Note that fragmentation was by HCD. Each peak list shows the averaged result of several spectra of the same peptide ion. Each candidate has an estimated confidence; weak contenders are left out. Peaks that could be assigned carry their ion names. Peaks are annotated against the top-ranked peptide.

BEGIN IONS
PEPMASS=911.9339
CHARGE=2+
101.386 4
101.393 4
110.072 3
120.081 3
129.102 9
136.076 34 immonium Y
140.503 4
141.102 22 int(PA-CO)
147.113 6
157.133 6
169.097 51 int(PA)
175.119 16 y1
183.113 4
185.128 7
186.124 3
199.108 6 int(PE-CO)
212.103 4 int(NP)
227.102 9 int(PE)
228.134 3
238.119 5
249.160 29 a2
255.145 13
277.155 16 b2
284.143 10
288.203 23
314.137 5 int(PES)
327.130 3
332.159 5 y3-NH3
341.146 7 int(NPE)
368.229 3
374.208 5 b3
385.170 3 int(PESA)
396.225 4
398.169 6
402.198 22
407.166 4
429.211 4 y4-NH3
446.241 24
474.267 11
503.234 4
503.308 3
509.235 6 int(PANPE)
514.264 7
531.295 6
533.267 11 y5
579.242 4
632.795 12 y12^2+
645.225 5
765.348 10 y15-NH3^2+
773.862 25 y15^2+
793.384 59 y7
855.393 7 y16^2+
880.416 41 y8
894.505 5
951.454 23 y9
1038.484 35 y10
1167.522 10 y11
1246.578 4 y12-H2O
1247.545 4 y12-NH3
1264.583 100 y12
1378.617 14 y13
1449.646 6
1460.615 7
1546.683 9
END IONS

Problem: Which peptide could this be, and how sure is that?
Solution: LYPANPESASPYSPSSR, 99%